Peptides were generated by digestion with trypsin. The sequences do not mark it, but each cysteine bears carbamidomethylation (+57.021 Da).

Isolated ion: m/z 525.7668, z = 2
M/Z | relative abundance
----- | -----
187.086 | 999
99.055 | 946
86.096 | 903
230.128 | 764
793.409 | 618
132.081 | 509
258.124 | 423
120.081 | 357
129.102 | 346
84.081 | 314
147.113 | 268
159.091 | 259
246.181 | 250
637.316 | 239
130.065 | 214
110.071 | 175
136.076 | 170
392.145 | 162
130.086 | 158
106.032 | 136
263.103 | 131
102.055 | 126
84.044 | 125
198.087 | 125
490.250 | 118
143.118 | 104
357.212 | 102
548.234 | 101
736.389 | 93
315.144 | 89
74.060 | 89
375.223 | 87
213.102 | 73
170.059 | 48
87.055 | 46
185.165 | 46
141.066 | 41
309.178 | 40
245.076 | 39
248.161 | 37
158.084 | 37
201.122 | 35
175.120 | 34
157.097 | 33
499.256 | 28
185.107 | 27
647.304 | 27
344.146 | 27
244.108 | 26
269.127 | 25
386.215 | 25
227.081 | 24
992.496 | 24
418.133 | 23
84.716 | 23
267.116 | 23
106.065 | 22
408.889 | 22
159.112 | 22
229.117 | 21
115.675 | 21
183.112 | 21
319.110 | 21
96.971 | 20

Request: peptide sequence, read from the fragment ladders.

The precursor ion (m/z 525.7668, charge 2+) has a neutral mass of 1049.519 Da.

y-ion series, C-terminus onward, starting at 19.018 (water plus a proton):
y1 147.113: +128.095 = K
y2 246.181: +99.068 = V
y3 375.223: +129.042 = E
y4 490.250: +115.027 = D
y5 637.316: +147.066 = F
y6 736.389: +99.073 = V
y7 793.409: +57.020 = G
Delta (MH+ - last y): 257.12 = a gap that may be A + W, or E + Q (this step gives no order)

The b ladder begins at 1.007 (a proton) and is read from the N-terminus:
b2 258.124: +257.117 = a gap that may be A + W, or E + Q (this step gives no order)
b3 315.144: +57.020 = G

That gives [257.117]GVFDEVK; these steps do not settle the rest.

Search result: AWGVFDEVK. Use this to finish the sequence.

257.117 Da is AW, whose residues add up to 257.116.
Total: 1049.518 Da calculated, 1049.519 Da from the precursor.

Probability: 99%
Interpreted peaks: 84.04 imm. E-18, 84.08 imm. K-17, 102.06 imm. E, 120.08 imm. F, 129.10 y1-18, 130.09 y1-17, 147.11 y1, 159.09 imm. W, 230.13 a2, 246.18 y2, 258.12 b2, 315.14 b3, 344.15 internal DEV, 357.21 y3-18, 375.22 y3, 392.15 internal FDE, 490.25 y4, 637.32 y5, 736.39 y6, 793.41 y7